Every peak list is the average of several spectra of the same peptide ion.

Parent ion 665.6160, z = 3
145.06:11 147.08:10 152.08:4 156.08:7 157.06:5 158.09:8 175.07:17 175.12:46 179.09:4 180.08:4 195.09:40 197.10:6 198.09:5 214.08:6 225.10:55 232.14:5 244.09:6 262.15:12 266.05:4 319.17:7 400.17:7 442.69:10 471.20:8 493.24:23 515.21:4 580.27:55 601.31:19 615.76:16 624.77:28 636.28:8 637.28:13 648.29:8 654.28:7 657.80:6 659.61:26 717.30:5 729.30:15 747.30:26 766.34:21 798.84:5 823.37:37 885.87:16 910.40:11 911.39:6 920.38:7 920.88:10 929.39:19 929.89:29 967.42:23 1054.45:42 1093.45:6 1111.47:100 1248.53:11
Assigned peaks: 175.12 -> y1; 232.14 -> y2; 319.17 -> y3; 493.24 -> y5; 580.27 -> y6; 766.34 -> y7; 823.37 -> y8; 910.40 -> y9; 967.42 -> y10; 1054.45 -> y11; 1111.47 -> y12; 1248.53 -> y13; 624.77 -> y13++; 717.30 -> y15++; 798.84 -> y16++; 885.87 -> y18++; 929.39 -> y19++; 225.10 -> b2; 747.30 -> b7; 442.69 -> b8++; 471.20 -> b9++; 158.09 -> y1-NH3; 1093.45 -> y12-H2O; 615.76 -> y13-H2O++; 920.38 -> y19-H2O++; 920.88 -> y19-NH3++; 729.30 -> b7-H2O; 197.10 -> a2; 659.61 -> precursor-H2O+++; 145.06 -> int. GS; 147.08 -> int. SS-CO; 157.06 -> int. SS-H2O; 175.07 -> int. SS; 195.09 -> int. HG; 911.39 -> y9 iso1; 929.89 -> y19++ iso1
Interpretation: HSSSYGQHGSGSGWSSSSGR - high, 99%
Modified residues: none; Calculated mass: 1993.8263 Da; Share of listed intensity explained: 86%; Bond coverage: 16 of 19; Protein match: Hornerin (HRNR, Q86YZ3); Protein's organism: Homo sapiens; Residues whose order the peaks leave open: G6-Q7

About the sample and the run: The specimen is from Homo sapiens. The method of fragmentation was HCD.